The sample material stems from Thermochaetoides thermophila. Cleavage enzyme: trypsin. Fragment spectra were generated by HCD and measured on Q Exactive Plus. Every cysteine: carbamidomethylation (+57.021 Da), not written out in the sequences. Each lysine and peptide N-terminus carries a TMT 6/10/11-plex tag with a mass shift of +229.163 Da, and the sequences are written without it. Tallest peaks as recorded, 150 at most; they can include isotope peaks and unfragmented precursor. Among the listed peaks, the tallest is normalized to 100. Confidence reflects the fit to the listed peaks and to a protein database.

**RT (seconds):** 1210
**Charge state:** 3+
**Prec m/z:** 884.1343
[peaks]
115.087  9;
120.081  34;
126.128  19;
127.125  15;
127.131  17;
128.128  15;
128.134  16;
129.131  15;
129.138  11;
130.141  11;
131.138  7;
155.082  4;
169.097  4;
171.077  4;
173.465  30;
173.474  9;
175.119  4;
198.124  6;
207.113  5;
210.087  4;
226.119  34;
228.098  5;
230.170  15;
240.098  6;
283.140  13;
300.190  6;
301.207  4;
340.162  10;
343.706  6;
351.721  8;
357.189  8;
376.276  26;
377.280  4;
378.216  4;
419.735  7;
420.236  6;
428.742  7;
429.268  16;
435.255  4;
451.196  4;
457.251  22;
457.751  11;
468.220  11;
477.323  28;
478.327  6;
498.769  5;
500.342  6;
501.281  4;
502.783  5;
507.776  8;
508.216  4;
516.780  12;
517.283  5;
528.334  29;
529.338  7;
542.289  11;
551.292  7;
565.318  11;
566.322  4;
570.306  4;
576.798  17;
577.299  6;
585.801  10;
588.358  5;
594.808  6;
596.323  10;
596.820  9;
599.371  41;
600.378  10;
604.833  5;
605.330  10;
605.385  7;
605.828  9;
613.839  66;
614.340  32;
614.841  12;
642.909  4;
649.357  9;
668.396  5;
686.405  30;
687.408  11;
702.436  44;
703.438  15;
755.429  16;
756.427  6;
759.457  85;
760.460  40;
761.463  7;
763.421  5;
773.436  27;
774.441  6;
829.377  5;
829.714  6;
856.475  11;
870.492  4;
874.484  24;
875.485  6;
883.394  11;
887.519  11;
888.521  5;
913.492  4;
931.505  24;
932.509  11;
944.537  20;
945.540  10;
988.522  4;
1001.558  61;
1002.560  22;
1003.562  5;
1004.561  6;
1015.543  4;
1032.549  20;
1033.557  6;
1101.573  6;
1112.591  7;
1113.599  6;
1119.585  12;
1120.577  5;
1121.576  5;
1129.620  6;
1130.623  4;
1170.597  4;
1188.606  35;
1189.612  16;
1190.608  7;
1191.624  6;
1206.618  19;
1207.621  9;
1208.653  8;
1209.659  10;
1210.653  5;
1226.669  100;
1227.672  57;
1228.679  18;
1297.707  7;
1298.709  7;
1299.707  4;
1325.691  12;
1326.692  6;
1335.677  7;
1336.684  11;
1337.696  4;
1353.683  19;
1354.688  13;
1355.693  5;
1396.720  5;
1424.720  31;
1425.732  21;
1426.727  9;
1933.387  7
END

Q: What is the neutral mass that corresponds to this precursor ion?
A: With 1.00728 as the proton mass, (m/z − 1.00728) × 3 = 2649.381 Da.

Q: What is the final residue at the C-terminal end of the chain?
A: It is lysine (K).

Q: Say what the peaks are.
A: 1226.67 [y10], 759.46 [y5], 613.84 [y10++], 1001.56 [y8], 1227.67 [y10 isotope], 702.44 [y4], 599.37 [b4], 760.46 [y5 isotope], 1188.61 [b11-H2O], 226.12 [int PQ], 120.08 [F immonium], 614.34 [y10++ isotope], 1424.72 [b13], 686.41 [b5], 528.33 [b3], 477.32 [y2], 773.44 [b6], 376.28 [y1], 874.48 [b7], 931.51 [b8], 1002.56 [y8 isotope], 1425.73 [b13 isotope], 1032.55 [b9], 944.54 [y7], 1206.62 [b11], 126.13 [tag reporter], 1353.68 [b12], 1228.68 [y10 2nd isotope], 127.13 [tag reporter], 755.43 [b6-H2O], 1189.61 [b11-H2O isotope], 128.13 [tag reporter], 429.27 [b2], 230.17 [whole tag], 703.44 [y4 isotope], 127.13 [tag reporter], 128.13 [tag reporter], 129.13 [tag reporter], 283.14 [int PQG], 1354.69 [b12 isotope], 614.84 [y10++ 2nd isotope], 1119.59 [b10], 1325.69 [p++], 887.52 [y6], 687.41 [b5 isotope], 129.14 [tag reporter], 856.48 [b7-H2O], 565.32 [y9++], 468.22 [int PQGGQ], 932.51 [b8 isotope], 1336.68 [b12-H2O isotope], 130.14 [tag reporter], 600.38 [b4 isotope], 605.33 [y10-NH3++], 340.16 [int PQGG], 1209.66 [y10-H2O isotope], 945.54 [y7 isotope], 605.83 [y10-NH3++ isotope], 649.36 [y11++], 1426.73 [b13 2nd isotope], 1207.62 [b11 isotope], 351.72 [y4++], 1208.65 [y10-H2O], 131.14 [tag reporter], 1297.71 [y11], 605.39 [y3], 1190.61 [b11-H2O 2nd isotope], 1112.59 [y9-NH3], 1335.68 [b12-H2O], 529.34 [b3 isotope], 1298.71 [y11 isotope], 761.46 [y5 2nd isotope], 1004.56 [a9], 774.44 [b6 isotope], 875.49 [b7 isotope], 198.12 [int PQ-CO], 478.33 [y2 isotope], 1101.57 [b10-H2O], 1113.60 [y9-NH3 isotope], 756.43 [b6-H2O isotope], 1129.62 [y9], 500.34 [a3], 1033.56 [b9 isotope], 1355.69 [b12 2nd isotope], 604.83 [y10-H2O++], 1210.65 [y10-H2O 2nd isotope], 588.36 [y3-NH3], 1396.72 [a13], 1003.56 [y8 2nd isotope], 888.52 [y6 isotope], 668.40 [b5-H2O], 870.49 [y6-NH3], 435.26 [y6-H2O++], 1337.70 [b12-H2O 2nd isotope], 913.49 [b8-H2O], 1130.62 [y9 isotope], 155.08 [int GP], 1299.71 [y11 2nd isotope], 301.21 [b1], 377.28 [y1 isotope], 169.10 [int AP], 501.28 [y8++]

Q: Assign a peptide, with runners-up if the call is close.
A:
1) AQVASSTGTSSFAPQGGQGPQTK (prob. 0.99)